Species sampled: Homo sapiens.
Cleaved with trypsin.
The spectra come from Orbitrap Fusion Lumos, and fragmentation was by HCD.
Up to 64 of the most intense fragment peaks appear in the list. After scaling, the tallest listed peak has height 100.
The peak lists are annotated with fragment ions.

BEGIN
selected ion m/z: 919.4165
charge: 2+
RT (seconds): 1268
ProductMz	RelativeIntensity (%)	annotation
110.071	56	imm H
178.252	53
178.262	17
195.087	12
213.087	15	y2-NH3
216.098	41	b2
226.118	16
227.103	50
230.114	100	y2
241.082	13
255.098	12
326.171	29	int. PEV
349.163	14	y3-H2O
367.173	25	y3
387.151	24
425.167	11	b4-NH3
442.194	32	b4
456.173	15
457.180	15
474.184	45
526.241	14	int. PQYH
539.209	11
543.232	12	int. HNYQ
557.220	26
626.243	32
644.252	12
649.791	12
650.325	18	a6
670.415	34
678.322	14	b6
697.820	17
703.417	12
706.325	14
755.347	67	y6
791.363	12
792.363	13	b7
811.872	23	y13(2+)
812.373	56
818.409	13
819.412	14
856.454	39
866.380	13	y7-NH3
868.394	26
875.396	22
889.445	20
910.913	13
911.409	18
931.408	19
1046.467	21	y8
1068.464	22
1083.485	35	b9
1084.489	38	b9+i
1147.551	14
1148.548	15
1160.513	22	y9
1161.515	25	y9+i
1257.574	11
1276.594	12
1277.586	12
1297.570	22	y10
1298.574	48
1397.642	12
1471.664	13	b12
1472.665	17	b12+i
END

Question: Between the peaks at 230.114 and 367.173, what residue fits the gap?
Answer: With a residue mass of 137.059, histidine (H) matches the gap of 137.059.

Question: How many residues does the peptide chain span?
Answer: 15 residues in total.

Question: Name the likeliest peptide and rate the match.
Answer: TNPEVHNYQPQYHPN (0.99)